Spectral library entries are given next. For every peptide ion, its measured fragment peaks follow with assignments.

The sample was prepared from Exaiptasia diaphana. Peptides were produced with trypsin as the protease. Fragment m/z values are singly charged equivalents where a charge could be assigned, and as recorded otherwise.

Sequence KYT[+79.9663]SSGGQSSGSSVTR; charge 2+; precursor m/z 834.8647
126.032 | 0.03
129.102 | 0.03
138.055 | 0.01
150.032 | 0.01
252.063 | 0.09
270.074 | 0.02
292.165 | 0.06 b2
293.090 | 0.02
311.100 | 0.02
375.203 | 0.03 b3-98
414.117 | 0.02
473.182 | 0.01 b3
640.298 | 0.01 y14-98(2+)
693.354 | 0.01 y7
777.864 | 0.01
780.383 | 0.02 y8
841.430 | 0.04
965.461 | 0.02 y10
1022.485 | 0.04 y11
1109.518 | 0.04 y12
1196.550 | 0.09 y13
1261.576 | 0.01
1279.584 | 0.10 y14-98
1377.568 | 0.01 y14
1442.649 | 0.04 y15-98
1534.715 | 0.02
1552.731 | 0.16
1570.744 | 0.72
1588.756 | 0.04
1632.698 | 0.03
1650.706 | 0.11
1668.721 | 1.00 p
Confidence: confident, 98%

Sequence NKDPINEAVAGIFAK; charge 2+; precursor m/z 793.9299
112.050 | 0.02
120.081 | 0.01 Imm-F
129.102 | 0.11 y1-18
147.112 | 0.03 y1
184.108 | 0.04
198.123 | 0.03
209.092 | 0.06
218.150 | 0.04 y2
225.133 | 0.01 b2-18
226.118 | 0.12 b2-17
243.145 | 0.14 b2
254.113 | 0.03
272.124 | 0.03
323.135 | 0.03
340.162 | 0.06 b3-18
341.146 | 0.05 b3-17
358.172 | 0.43 b3
365.218 | 0.07 y3
535.323 | 0.04 y5
555.281 | 0.01 b11(2+)
568.308 | 0.03 b5
606.359 | 0.08 y6
615.349 | 0.06 y12(2+)
624.332 | 0.01 int(PINEAV)
705.429 | 0.04 y7
752.392 | 0.01
776.468 | 0.07 y8
810.406 | 0.01
811.388 | 0.01 b7
865.476 | 0.01
905.507 | 0.04 y9
981.505 | 0.03 b9
1019.550 | 0.13 y10
1109.559 | 0.02 b11
1132.637 | 0.03 y11
1222.642 | 0.06 b12
1229.687 | 0.84 y12
1327.696 | 0.01 y13-17
1344.714 | 0.38 y13
1369.711 | 0.03 b13
1372.602 | 0.03
1440.755 | 0.01 b14
1472.814 | 0.08 y14
1482.793 | 0.10
1569.827 | 0.21
1586.852 | 1.00 p
Confidence: confident, 99%

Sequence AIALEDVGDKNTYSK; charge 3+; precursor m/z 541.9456
112.050 | 0.01
129.102 | 0.01 y1-18
147.113 | 0.02 y1
157.134 | 0.45 a2
185.128 | 0.20 b2
234.145 | 0.03 y2
256.165 | 0.04 b3
358.161 | 0.01 int(LED)
428.853 | 0.01
429.197 | 0.04 int(ALED)
506.258 | 0.07 y9(2+)
612.298 | 0.01 y5
619.286 | 0.03 y11-18(2+)
711.845 | 0.01 y13-17(2+)
740.392 | 0.01 y6
912.443 | 0.13 y8
957.562 | 0.01
997.191 | 0.01
1011.506 | 0.04 y9
1126.533 | 0.08 y10
1206.562 | 0.01
1255.578 | 0.18 y11
1368.663 | 0.22 y12
1439.699 | 1.00 y13
Confidence: confident, 99%

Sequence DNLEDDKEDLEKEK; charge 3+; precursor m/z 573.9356
104.107 | 0.11
112.050 | 0.25
126.031 | 0.11
129.102 | 0.29 y1-18
136.062 | 0.33
147.114 | 0.08 y1
159.075 | 0.06
168.065 | 0.08
185.055 | 0.09
192.077 | 0.18
212.067 | 0.08 b2-18
213.051 | 0.08 b2-17
216.088 | 0.14
230.077 | 0.51 b2
231.063 | 0.07 int(DD)
252.063 | 0.17
272.170 | 0.10
275.080 | 0.12
293.090 | 0.10
298.142 | 0.08
364.153 | 0.08
438.244 | 0.11
479.889 | 0.09
480.783 | 0.12
497.919 | 0.09
567.289 | 0.09 y9(2+)
568.257 | 0.22 p-17(3+)
624.802 | 0.26 y10(2+)
625.311 | 0.12
635.822 | 0.10
642.302 | 0.22
646.380 | 0.09 y5
648.844 | 0.11
694.291 | 0.10
716.864 | 0.18
745.866 | 0.70 y12(2+)
755.387 | 0.10
761.429 | 0.09
890.461 | 0.10
1359.623 | 0.49 y11-18
1377.641 | 1.00 y11
1419.628 | 0.89
1517.606 | 0.57
Confidence: confident, 99%

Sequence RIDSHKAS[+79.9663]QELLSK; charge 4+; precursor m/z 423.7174
102.055 | 0.06 Imm-E
110.071 | 0.06 Imm-H
129.102 | 0.37 y1-18
130.086 | 0.22 y1-17
147.113 | 0.35 y1
199.108 | 0.04
199.180 | 0.06 int(LL-28)
201.123 | 0.04 int(LS)
216.134 | 0.18 y2-18
225.098 | 0.05 int(SH)
227.176 | 0.04 int(LL)
230.660 | 0.05 y4(2+)
234.145 | 0.82 y2
270.194 | 0.04 b2
302.646 | 0.05
310.102 | 0.05
313.235 | 0.08
329.218 | 0.05 y3-18
347.229 | 0.68 y3
385.220 | 0.81 b3
390.464 | 0.09
402.214 | 0.05
460.313 | 0.47 y4
472.251 | 0.09 b4
480.755 | 0.04
558.779 | 0.07
571.347 | 0.09 y5-18
581.315 | 0.20 a5
589.357 | 0.08 y5
606.810 | 0.04
609.308 | 0.11 b5
609.314 | 0.28
615.324 | 0.04
626.339 | 0.11
737.407 | 0.24 b6
751.399 | 0.06
788.925 | 0.09
789.428 | 0.27
808.443 | 0.22 b7
877.463 | 0.34 b8-98
894.489 | 0.31
917.460 | 0.07
960.500 | 0.20
977.521 | 0.06
988.496 | 0.69
1005.522 | 0.44 b9-98
1071.531 | 0.07
1089.544 | 0.39
1099.529 | 0.33
1106.571 | 0.28
1117.540 | 0.87
1134.564 | 1.00 b10-98
1174.623 | 0.07
1184.616 | 0.10
1191.645 | 0.10
1201.635 | 0.20
1204.544 | 0.06 a10
1209.659 | 0.19 y11-98
1219.652 | 0.08
1230.628 | 0.17
1232.542 | 0.12 b10
1247.649 | 0.29 b11-98
1559.827 | 0.05
1593.869 | 0.12
Confidence: confident, 99%